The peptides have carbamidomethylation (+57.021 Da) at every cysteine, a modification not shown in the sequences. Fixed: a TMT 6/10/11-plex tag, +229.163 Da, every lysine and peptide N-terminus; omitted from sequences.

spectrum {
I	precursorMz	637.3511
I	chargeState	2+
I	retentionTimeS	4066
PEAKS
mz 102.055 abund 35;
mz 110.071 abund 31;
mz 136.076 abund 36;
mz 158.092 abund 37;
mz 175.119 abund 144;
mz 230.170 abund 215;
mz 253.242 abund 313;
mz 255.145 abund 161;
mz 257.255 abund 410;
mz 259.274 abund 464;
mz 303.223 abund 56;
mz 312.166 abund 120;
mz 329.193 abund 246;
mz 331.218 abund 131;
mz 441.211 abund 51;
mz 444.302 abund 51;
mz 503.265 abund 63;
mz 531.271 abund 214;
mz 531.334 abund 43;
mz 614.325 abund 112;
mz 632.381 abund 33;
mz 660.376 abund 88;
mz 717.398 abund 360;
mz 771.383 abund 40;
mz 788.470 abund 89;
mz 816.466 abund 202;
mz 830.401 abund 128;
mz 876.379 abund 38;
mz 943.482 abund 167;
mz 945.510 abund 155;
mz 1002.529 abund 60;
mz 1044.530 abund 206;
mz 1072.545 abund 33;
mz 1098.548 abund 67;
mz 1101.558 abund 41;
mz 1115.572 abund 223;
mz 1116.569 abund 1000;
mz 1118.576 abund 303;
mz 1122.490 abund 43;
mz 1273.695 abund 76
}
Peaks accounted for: 175.12 (y1) | 329.19 (y3) | 614.33 (y6) | 830.40 (y8) | 943.48 (y9) | 331.22 (b1) | 444.30 (b2) | 531.33 (b3) | 660.38 (b4) | 717.40 (b5) | 816.47 (b6) | 945.51 (b7) | 1002.53 (b8) | 158.09 (y1-NH3) | 255.15 (y2-NH3) | 312.17 (y3-NH3) | 441.21 (y4-NH3) | 303.22 (a1) | 632.38 (a4) | 788.47 (a6) | 1273.70 (prec) | 102.06 (imm. E) | 230.17 (cleaved tag)
Suggested sequence: TISEGVEGPR (99%)
Chemical formula: C51[13C]4H93N14[15N]O19 | Calculated mass: 1272.6877 Da | Mass error: -0.0 ppm | Share of listed intensity explained: 44% | Cleavages seen: 9 of 9 | Source protein: Arylsulfatase B (MGAL_10B003048, A0A8B6HDV2) | Protein positions: 342-351 | Species: Mytilus galloprovincialis | Precursor neutral mass: 1272.688 Da | Order taken from the database: none

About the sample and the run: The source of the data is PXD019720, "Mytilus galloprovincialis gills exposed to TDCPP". Material from Mytilus galloprovincialis was analysed. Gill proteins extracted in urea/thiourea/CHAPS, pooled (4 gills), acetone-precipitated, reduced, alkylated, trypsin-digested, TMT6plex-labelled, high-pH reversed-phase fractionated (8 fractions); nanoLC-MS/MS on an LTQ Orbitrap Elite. The sample: run type: fraction series; material: gills; mixed conditions: control, solvent control (acetone) and TDCPP 10 µg/L at 7 and 28 days; extract: high pH reversed-phase peptide fraction; fraction: fraction 1. Proteolytic enzyme: trypsin. MS/MS acquired on LTQ Orbitrap Elite.